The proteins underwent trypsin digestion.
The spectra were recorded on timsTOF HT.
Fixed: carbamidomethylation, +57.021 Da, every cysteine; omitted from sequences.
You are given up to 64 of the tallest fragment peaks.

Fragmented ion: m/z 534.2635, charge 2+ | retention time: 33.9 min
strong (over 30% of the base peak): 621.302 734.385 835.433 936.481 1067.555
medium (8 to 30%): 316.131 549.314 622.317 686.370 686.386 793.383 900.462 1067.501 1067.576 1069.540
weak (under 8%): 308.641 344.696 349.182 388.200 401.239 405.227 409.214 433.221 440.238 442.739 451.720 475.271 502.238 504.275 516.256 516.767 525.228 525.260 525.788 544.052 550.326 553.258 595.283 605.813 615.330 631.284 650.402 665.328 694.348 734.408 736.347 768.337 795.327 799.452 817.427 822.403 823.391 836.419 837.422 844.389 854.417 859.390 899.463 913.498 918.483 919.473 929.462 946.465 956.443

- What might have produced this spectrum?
  MTTLSEVMR
Match probability: 0.99

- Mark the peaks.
  316.131 -> b3-H2O, 388.200 -> y3-NH3, 405.227 -> y3, 409.214 -> y7-H2O++, 516.256 -> y4-H2O, 525.260 -> precursor-H2O++, 621.302 -> y5, 734.385 -> y6, 817.427 -> y7-H2O, 835.433 -> y7, 936.481 -> y8